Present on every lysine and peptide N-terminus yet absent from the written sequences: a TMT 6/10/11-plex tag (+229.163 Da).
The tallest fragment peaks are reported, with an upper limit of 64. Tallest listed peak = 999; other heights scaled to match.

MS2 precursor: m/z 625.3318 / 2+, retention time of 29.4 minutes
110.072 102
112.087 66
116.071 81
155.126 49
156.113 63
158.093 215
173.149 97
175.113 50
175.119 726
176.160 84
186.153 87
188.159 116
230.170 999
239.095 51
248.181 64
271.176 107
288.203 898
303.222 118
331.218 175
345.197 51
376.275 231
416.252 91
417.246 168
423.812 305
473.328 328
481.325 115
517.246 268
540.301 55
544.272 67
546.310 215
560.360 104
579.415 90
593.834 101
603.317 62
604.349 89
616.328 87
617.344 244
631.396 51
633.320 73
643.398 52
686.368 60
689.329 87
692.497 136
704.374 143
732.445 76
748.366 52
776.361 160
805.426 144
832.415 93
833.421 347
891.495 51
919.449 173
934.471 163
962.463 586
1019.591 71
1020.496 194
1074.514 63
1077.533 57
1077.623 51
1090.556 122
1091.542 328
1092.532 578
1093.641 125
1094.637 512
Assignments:
m/z 230.17: whole tag
m/z 288.20: y2
m/z 175.12: y1
m/z 962.46: b7
m/z 833.42: b6
m/z 617.34: b4
m/z 546.31: b3
m/z 158.09: y1-NH3
m/z 331.22: b1
m/z 919.45: y8
m/z 417.25: y3
m/z 934.47: a7
m/z 805.43: a6
m/z 704.37: b5
m/z 303.22: a1
m/z 271.18: y2-NH3
m/z 832.42: y7
m/z 616.33: prec-H2O(2+)
m/z 633.32: y5
m/z 112.09: imm R-NH3
m/z 686.37: b5-H2O
Assignment: TSQASEEIR, 99%
Elemental formula: C48[13C]4H89N14[15N]O20 | Mass error: -1.8 ppm | Cleavages seen: 8 of 8 | Protein: Titin (TTN, A0A5F5PKC5) | Location: 33963-33971 | Taxon: Equus caballus | Observed mass: 1248.649 Da | Order not shown by the fragments: none

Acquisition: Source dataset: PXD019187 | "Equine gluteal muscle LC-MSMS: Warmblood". Material from Equus caballus was analysed. Sample conditions: strain: Warmblood; material: gluteus medius muscle; mixed groups: myofibrillar myopathy and control horses in one TMT10 set; extract: RIPA buffer protein extract, tryptic peptides. Digestion of the proteins employed trypsin. Data were collected on Q Exactive HF.